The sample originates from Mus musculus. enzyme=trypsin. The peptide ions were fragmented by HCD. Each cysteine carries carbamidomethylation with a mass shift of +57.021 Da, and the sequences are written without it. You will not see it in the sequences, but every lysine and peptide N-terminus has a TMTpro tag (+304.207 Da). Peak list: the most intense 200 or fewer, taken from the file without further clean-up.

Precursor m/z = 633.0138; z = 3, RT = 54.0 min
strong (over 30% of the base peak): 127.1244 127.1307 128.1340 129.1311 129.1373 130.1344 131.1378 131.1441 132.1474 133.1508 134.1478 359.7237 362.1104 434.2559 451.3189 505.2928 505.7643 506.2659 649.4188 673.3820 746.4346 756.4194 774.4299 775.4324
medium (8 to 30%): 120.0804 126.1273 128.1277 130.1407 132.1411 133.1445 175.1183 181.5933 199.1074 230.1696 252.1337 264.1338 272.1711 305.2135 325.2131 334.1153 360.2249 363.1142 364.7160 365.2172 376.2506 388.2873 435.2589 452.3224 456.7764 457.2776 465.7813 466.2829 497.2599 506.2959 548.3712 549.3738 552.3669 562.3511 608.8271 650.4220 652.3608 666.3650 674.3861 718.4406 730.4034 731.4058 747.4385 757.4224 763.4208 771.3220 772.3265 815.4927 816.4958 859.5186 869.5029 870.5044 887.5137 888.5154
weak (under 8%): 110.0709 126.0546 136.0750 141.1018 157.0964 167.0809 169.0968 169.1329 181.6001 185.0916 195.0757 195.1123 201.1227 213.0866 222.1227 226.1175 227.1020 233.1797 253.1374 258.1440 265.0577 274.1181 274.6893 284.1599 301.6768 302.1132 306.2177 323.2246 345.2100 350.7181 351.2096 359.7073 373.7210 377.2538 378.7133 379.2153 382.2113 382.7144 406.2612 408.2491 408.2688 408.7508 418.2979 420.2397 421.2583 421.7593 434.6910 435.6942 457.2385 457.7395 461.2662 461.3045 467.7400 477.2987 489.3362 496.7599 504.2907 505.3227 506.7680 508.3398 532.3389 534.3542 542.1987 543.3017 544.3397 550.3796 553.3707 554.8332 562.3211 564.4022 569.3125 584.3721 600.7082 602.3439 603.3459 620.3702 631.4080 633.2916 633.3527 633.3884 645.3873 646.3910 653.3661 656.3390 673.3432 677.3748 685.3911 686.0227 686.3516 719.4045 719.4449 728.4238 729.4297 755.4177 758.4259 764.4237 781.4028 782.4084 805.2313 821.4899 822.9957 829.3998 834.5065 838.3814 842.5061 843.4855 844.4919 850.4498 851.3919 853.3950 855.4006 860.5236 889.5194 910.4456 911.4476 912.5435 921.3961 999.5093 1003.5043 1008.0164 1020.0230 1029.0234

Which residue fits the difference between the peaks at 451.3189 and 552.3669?
The residue matching the gap of 101.0480 is threonine (T), residue mass 101.0477.

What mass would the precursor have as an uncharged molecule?
(m/z − 1.00728) × 3 = 1896.020 Da.

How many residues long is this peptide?
Number of residues: 12.

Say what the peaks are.
m/z 451.3189: y1
m/z 552.3669: y2
m/z 649.4188: y3
m/z 325.2131: y3++
m/z 457.2385: y5++
m/z 505.7643: y6++
m/z 434.2559: b1
m/z 505.2928: b2
m/z 602.3439: b3
m/z 673.3820: b4
m/z 774.4299: b5
m/z 887.5137: b6
m/z 534.3542: y2-H2O
m/z 631.4080: y3-H2O
m/z 718.4406: y4-H3PO4
m/z 359.7237: y4-H3PO4++
m/z 815.4927: y5-H3PO4
m/z 408.2491: y5-H3PO4++
m/z 912.5435: y6-H3PO4
m/z 456.7764: y6-H3PO4++
m/z 496.7599: y6-H2O++
m/z 756.4194: b5-H2O
m/z 869.5029: b6-H2O
m/z 406.2612: a1
m/z 477.2987: a2
m/z 645.3873: a4
m/z 746.4346: a5
m/z 859.5186: a6
m/z 141.1018: int(AP-CO)
m/z 169.0968: int(AP)
m/z 195.1123: int(PP)
m/z 199.1074: int(PT)
m/z 265.0577: int(PS[+79.9663])
m/z 362.1104: int(PPS[+79.9663])
m/z 305.2135: tag ion
m/z 126.1273: reporter ion
m/z 127.1244: reporter ion
m/z 127.1307: reporter ion
m/z 128.1277: reporter ion
m/z 128.1340: reporter ion
m/z 129.1311: reporter ion
m/z 129.1373: reporter ion
m/z 130.1344: reporter ion
m/z 130.1407: reporter ion
m/z 131.1378: reporter ion
m/z 131.1441: reporter ion
m/z 132.1411: reporter ion
m/z 132.1474: reporter ion
m/z 133.1445: reporter ion
m/z 133.1508: reporter ion
m/z 134.1478: reporter ion
m/z 306.2177: tag ion isotope
m/z 360.2249: y4-H3PO4++ isotope
m/z 363.1142: int(PPS[+79.9663]) isotope
m/z 435.2589: b1 isotope
m/z 452.3224: y1 isotope
m/z 457.7395: y5++ isotope
m/z 506.2659: y6++ isotope
m/z 506.7680: y6++ 2nd isotope
m/z 553.3707: y2 isotope
m/z 603.3459: b3 isotope
m/z 646.3910: a4 isotope
m/z 650.4220: y3 isotope
m/z 674.3861: b4 isotope
m/z 719.4449: y4-H3PO4 isotope
m/z 747.4385: a5 isotope
m/z 757.4224: b5-H2O isotope
m/z 758.4259: b5-H2O 2nd isotope
m/z 775.4324: b5 isotope
m/z 816.4958: y5-H3PO4 isotope
m/z 860.5236: a6 isotope
m/z 870.5044: b6-H2O isotope
m/z 888.5154: b6 isotope
m/z 889.5194: b6 2nd isotope

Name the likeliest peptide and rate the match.
EAPATLPPS[+79.9663]PTK
Match confidence: confident

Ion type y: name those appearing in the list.
y1, y2, y3, y5 and y6.

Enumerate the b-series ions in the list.
b1, b2, b3, b4, b5 and b6.